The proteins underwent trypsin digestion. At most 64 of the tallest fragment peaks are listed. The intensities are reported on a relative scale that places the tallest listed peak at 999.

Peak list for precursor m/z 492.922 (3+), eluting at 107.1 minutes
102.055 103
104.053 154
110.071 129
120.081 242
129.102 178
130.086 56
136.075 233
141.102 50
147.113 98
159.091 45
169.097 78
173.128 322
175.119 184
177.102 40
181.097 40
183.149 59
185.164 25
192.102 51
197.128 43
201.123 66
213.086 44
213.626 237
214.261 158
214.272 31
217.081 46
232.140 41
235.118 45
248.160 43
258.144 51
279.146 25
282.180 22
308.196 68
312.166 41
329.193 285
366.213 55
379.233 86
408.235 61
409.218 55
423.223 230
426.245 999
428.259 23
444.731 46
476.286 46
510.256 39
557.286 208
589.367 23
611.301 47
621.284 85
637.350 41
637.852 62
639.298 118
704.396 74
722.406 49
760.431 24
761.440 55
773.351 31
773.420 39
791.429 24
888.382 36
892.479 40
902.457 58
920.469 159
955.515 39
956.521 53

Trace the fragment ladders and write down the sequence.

Precursor m/z 492.922, charge 3+, neutral mass 1475.744 Da.

The y-ion series, read from the C-terminus, with a start of 19.018 (water plus a proton):
y1 175.119: +156.101 = R
y2 232.140: +57.021 = G
y3 329.193: +97.053 = P
y4 426.245: +97.052 = P
y5 557.286: +131.041 = M
y ion 888.382: +331.096 = a stretch of undetermined residues
The gap from the last y ion to the whole peptide (MH+) is 588.37, which corresponds to a stretch of undetermined residues

The b ladder begins at 1.007 (a proton) and is read from the N-terminus:
b2 169.097: +168.090 = possibly A + P
b3 282.180: +113.083 = L/I
b4 379.233: +97.053 = P
b5 476.286: +97.053 = P
b6 589.367: +113.081 = L/I
b7 704.396: +115.029 = D
b8 791.429: +87.033 = S
b9 920.469: +129.040 = E

What the steps support is <168.090>LPPLDSEMPPGR; they leave the rest open. Read L as L or I.

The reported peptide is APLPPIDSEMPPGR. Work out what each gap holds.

168.090: AP, 168.090 by calculation
Calculated mass 1475.744 Da; observed 1475.744 Da.

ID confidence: 99%
Annotated peaks:
  102.055 immonium E
  104.053 immonium M
  141.102 a2
  169.097 b2
  175.119 y1
  213.626 y4^2+
  217.081 SE internal
  232.140 y2
  279.146 y5^2+
  282.180 b3
  308.196 PLP internal
  312.166 y3-NH3
  329.193 y3
  379.233 b4
  408.235 y4-H2O
  409.218 y4-NH3
  423.223 PPID internal
  426.245 y4
  476.286 b5
  510.256 PPIDS internal
  557.286 y5
  589.367 b6
  639.298 PPIDSE internal
  704.396 b7
  773.420 b8-H2O
  791.429 b8
  888.382 y8
  892.479 a9
  902.457 b9-H2O
  920.469 b9